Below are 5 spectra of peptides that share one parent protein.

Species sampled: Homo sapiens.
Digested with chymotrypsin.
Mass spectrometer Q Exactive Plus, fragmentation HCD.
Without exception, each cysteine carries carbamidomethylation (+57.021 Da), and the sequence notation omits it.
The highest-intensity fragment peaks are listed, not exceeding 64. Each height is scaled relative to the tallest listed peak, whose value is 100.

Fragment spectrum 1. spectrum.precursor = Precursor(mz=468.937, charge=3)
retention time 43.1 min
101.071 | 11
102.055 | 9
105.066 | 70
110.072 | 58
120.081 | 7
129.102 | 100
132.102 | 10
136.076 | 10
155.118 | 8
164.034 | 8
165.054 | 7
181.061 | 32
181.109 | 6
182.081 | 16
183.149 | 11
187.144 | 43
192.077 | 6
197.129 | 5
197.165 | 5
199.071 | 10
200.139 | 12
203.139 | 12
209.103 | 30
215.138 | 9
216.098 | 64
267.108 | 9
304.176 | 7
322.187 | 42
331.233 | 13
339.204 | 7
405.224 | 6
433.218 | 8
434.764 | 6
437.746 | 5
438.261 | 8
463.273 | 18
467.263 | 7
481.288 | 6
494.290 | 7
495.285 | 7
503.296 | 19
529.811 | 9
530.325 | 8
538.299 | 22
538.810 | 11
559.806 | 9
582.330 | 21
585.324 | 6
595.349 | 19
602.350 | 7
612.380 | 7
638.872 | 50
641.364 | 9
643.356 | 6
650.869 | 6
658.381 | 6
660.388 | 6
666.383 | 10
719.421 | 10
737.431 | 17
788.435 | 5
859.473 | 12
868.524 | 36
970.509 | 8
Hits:
1) SQLAHPIQQAKAL - 99%
Assignments: imm. Q 101.07, imm. H 110.07, y1 132.10, b2-NH3 199.07, y2 203.14, b2 216.10, internal-LAH 322.19, y3 331.23, internal-PIQ 339.20, y8 2+ 434.76, internal-PIQQ 467.26, y9 2+ 503.30, y5 530.33, internal-PIQQA 538.30, y10 2+ 538.81, y11 2+ 595.35, y6-NH3 641.36, y12-NH3 2+ 650.87, y6 658.38, y8 868.52

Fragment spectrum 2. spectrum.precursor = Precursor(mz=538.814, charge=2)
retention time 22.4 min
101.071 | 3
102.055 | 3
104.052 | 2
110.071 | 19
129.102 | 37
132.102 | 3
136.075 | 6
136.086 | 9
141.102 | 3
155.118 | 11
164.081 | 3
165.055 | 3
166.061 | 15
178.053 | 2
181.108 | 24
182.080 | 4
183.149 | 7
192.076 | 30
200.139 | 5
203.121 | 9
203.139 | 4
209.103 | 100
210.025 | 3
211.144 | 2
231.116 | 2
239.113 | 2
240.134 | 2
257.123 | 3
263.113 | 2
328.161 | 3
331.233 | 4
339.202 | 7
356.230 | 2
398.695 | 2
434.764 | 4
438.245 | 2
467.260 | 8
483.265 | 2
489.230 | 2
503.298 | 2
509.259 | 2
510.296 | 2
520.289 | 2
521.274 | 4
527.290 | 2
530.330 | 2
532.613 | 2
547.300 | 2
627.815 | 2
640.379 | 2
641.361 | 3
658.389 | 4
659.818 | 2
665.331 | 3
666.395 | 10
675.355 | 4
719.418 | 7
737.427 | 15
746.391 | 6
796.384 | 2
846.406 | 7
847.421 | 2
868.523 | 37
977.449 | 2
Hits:
1) AHPIQQAKAL - 99%
Assignments: imm. Q 101.07, imm. H 110.07, y1 132.10, a2 181.11, internal-PI-CO 183.15, internal-AK 200.14, y2 203.14, b2 209.10, internal-PI 211.14, internal-QQ 257.12, internal-QQA 328.16, y3 331.23, internal-PIQ 339.20, y8 2+ 434.76, internal-PIQQ 467.26, y9 2+ 503.30, y5 530.33, b5 547.30, y6-NH3 641.36, y6 658.39, internal-PIQQAK 666.40, b6 675.36, b7 746.39, y8 868.52

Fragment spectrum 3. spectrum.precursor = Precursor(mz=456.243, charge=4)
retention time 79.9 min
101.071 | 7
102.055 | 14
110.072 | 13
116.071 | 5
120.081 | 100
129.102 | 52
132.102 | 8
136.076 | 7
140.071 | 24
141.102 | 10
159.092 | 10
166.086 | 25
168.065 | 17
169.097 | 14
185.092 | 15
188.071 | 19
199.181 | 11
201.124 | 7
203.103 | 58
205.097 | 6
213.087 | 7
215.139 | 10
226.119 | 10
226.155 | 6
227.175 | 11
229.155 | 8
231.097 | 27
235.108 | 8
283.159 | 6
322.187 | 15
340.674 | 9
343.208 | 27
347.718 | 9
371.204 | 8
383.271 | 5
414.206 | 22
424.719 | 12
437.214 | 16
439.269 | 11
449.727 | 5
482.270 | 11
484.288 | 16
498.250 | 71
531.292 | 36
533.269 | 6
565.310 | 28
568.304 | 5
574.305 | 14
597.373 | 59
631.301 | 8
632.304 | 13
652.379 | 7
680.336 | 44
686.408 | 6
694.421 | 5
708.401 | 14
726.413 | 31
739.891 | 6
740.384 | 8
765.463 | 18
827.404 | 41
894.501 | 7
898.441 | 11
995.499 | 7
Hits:
1) TEILRVDPAFDKDRF - 99%
Assignments: imm. E 102.06, imm. F 120.08, internal-PA-CO 141.10, y1 166.09, internal-PA 169.10, internal-IL-CO 199.18, a2 203.10, b2-H2O 213.09, internal-IL 227.18, b2 231.10, y4 2+ 283.16, y2 322.19, y5 2+ 340.67, b6-H2O 2+ 347.72, internal-RVD 371.20, y6 2+ 414.21, y3 437.21, y7 2+ 449.73, internal-LRVD 484.29, y8 2+ 498.25, y13 3+ 531.29, y4 565.31, y14 3+ 574.31, y5 680.34, b6-H2O 694.42, y12 2+ 739.89, y6 827.40, y7 898.44, y8 995.50

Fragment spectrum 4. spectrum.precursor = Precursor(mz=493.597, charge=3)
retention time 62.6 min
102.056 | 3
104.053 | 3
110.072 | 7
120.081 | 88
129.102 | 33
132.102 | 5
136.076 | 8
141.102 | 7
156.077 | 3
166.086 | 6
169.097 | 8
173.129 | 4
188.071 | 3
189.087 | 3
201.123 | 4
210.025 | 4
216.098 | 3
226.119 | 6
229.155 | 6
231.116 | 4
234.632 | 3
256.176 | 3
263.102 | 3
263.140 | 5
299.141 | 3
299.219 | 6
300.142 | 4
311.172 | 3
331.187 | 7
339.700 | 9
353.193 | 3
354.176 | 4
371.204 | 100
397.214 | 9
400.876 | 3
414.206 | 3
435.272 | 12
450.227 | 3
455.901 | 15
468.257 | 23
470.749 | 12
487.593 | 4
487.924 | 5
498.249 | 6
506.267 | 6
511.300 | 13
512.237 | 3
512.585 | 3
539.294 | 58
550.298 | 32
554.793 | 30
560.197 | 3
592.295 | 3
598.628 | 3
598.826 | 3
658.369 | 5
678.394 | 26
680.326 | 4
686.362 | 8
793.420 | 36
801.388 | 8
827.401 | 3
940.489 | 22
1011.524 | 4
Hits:
1) RVDPAFDKDRFL - 99%
Assignments: b2-NH3 2+ 120.08, y1 132.10, internal-PA-CO 141.10, internal-PA 169.10, b4-NH3 2+ 226.12, b4 2+ 234.63, b2 256.18, internal-FD 263.10, y5-NH3 2+ 331.19, y5 2+ 339.70, b3-H2O 353.19, b3-NH3 354.18, b3 371.20, y6 2+ 397.21, y3 435.27, b4 468.26, y7 2+ 470.75, parent-H2O 3+ 487.59, parent-NH3 3+ 487.92, y8 2+ 506.27, a5 511.30, b5 539.29, y4 550.30, y9 2+ 554.79, b10-NH3 2+ 592.30, a6 658.37, y5 678.39, b6 686.36, y6 793.42, b7 801.39, y7 940.49, y8 1011.52

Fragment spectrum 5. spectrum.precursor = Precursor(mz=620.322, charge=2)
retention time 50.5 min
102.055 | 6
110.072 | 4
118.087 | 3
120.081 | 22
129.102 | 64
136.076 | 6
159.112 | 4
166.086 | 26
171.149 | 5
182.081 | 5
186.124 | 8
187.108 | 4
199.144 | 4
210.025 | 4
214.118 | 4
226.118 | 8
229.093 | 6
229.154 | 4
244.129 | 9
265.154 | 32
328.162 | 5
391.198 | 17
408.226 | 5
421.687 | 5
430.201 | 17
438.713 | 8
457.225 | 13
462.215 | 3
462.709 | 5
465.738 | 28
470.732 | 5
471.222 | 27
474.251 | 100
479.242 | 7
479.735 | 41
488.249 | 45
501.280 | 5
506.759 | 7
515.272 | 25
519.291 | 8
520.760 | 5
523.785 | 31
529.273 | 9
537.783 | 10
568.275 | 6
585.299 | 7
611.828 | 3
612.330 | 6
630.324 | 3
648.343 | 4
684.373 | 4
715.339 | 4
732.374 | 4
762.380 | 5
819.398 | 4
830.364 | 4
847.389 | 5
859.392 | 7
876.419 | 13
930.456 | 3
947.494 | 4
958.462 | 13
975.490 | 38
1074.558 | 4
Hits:
1) KDFKENNVVF - 99%
Assignments: imm. E 102.06, imm. F 120.08, y1 166.09, internal-VV-CO 171.15, internal-NV-CO 186.12, internal-VV 199.14, internal-NV 214.12, b2-H2O 226.12, internal-NN 229.09, b2 244.13, y2 265.15, internal-NNV 328.16, b3 391.20, b7-NH3 2+ 430.20, b7 2+ 438.71, b8-H2O 2+ 479.24, b8-NH3 2+ 479.74, b8 2+ 488.25, b4-H2O 501.28, b4 519.29, b9-NH3 2+ 529.27, b9 2+ 537.78, b5-H2O 630.32, b6 762.38, b7-NH3 859.39, b7 876.42, a8 947.49, b8-NH3 958.46, b8 975.49, b9 1074.56

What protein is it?
Mitochondrial import inner membrane translocase subunit TIM44 (TIMM44, O43615).

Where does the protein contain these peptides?
KDFKENNVVF (246-255), TEILRVDPAFDKDRF (301-315), RVDPAFDKDRFL (305-316), SQLAHPIQQAKAL (349-361), AHPIQQAKAL (352-361).

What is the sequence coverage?
They cover 9% of the protein, 39 of its 452 residues.